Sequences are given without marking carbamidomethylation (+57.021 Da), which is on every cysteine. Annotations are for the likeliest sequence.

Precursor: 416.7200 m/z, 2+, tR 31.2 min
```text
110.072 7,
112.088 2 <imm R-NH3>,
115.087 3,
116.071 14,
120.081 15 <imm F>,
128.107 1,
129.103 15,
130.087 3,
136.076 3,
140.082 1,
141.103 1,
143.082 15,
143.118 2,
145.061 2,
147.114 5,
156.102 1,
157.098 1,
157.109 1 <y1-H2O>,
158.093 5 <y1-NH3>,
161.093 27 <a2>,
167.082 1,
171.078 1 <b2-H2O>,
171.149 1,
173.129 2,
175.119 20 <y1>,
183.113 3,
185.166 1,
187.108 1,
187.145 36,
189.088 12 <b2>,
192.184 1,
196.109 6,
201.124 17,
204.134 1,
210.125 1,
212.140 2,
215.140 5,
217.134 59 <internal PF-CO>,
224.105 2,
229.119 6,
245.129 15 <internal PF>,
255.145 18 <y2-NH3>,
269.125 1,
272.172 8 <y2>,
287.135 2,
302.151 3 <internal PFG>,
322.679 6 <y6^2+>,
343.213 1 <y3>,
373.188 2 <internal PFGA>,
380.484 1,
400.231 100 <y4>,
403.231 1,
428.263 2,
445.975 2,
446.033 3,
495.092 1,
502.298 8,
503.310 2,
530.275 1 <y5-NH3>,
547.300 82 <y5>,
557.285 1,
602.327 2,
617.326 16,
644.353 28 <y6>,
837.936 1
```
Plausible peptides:
1) TSPFGAPR - 99%
Elemental formula: C37H57N11O11
Share of listed intensity explained: 67%

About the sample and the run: Organism(s): Homo sapiens. Note that fragmentation was by HCD.